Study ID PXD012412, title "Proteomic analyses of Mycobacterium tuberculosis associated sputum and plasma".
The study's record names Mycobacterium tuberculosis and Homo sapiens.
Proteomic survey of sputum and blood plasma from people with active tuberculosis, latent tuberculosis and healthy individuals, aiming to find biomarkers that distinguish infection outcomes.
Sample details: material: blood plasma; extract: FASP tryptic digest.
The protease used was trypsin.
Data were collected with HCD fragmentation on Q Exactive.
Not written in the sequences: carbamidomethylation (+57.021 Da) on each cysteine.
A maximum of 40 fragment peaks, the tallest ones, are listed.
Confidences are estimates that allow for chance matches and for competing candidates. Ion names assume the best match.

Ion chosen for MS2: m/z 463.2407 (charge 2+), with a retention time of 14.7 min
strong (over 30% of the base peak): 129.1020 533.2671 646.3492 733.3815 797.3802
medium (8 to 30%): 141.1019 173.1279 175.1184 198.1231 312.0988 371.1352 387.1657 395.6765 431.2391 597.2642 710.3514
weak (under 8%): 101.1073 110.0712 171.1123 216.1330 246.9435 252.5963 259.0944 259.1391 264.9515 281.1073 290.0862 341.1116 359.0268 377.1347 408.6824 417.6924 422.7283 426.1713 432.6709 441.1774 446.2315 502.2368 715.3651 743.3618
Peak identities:
733.3815  y7-CH4SO
646.3492  y6-CH4SO
797.3802  y7
533.2671  y5-CH4SO
175.1184  y1
597.2642  y5
710.3514  y6
431.2391  precursor-CH4SO²⁺
198.1231  b2-H2O
101.1073  a1
259.1391  y2-NH3
216.1330  b2
446.2315  y4-CH4SO
Proposed peptide: KSLSSM(+15.99)TR
Estimated probability: 99%
Modifications: oxidation on M6 | Molecular formula: C36H68N12O14S | Explained intensity: 49% | Cleavages seen: 4 of 7 | From protein: Coagulation factor XII (F12, P00748) | Protein positions: 365-372 | Species: Homo sapiens | Observed mass: 924.467 Da | Order not fixed by the main ion series: S4-T7